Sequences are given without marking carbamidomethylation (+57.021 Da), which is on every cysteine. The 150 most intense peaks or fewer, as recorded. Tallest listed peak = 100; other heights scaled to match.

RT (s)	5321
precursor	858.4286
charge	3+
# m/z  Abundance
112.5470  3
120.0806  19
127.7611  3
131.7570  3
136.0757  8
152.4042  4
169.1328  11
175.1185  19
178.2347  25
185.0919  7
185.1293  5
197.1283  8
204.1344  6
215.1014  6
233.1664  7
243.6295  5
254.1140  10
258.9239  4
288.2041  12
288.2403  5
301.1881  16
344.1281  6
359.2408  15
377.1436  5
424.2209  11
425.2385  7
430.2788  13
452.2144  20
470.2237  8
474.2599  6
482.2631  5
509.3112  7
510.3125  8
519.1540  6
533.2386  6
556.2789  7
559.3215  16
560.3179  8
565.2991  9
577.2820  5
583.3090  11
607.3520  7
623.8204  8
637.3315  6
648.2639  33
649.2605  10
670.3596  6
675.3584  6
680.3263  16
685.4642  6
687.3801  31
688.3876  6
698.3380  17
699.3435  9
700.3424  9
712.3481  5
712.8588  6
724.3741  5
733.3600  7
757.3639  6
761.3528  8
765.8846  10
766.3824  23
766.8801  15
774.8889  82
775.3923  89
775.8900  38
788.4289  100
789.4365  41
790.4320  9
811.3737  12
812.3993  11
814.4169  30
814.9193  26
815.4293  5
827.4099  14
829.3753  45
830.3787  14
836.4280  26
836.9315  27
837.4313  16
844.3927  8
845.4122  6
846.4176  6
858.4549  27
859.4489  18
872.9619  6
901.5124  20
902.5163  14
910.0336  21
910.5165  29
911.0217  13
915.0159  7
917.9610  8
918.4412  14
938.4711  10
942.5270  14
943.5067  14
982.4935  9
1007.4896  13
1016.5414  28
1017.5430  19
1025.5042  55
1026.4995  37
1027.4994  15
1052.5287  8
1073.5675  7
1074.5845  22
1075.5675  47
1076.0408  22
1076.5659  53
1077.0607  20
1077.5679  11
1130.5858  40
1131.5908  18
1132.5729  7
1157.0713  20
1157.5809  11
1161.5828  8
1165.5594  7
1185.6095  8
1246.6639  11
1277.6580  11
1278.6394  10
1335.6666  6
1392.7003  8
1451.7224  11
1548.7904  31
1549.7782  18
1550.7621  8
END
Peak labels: [(120.0806, "Imm-F"), (169.1328, "int PV-28"), (175.1185, "y1"), (185.0919, "int PS"), (185.1293, "int AL"), (197.1283, "int PV"), (288.2041, "y2"), (344.1281, "int DMP"), (359.2408, "y3"), (425.2385, "int PVLD"), (430.2788, "y4"), (452.2144, "b5-18"), (470.2237, "b5"), (533.2386, "int PSSFN"), (556.2789, "int PVLDM"), (559.3215, "y5"), (565.2991, "b6-18"), (583.3090, "b6"), (648.2639, "int PSSFND"), (670.3596, "y6-17"), (680.3263, "b7-18"), (687.3801, "y6"), (688.3876, "y6 M+1"), (698.3380, "b7"), (699.3435, "b7 M+1"), (765.8846, "y14-18^2"), (766.3824, "y14-17^2"), (766.8801, "y14-17^2 M+1"), (774.8889, "y14^2"), (775.3923, "y14^2 M+1"), (775.8900, "y14^2 M+2"), (788.4289, "y7"), (789.4365, "y7 M+1"), (811.3737, "b8-18"), (829.3753, "b8"), (830.3787, "b8 M+1"), (901.5124, "y8"), (902.5163, "y8 M+1"), (938.4711, "y17^2"), (1007.4896, "b10-18"), (1016.5414, "y9"), (1017.5430, "y9 M+1"), (1025.5042, "b10"), (1026.4995, "b10 M+1"), (1027.4994, "b10 M+2"), (1052.5287, "y19^2"), (1130.5858, "y10"), (1131.5908, "y10 M+1"), (1277.6580, "y11"), (1451.7224, "y13")]
Proposed sequence: ESGPVLDMPVPSSFNDITQEAALR - 99%
Share of listed intensity explained: 53% | Cleavages seen: 17 of 23 | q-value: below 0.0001 | Organism: Mus musculus | Neutral mass: 2572.264 Da | Order not fixed by the main ion series: E1-V5, P9-V10

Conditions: The material is from Mus musculus. Proteolytic enzyme: trypsin. Instrument and fragmentation method: Orbitrap Fusion Lumos, HCD.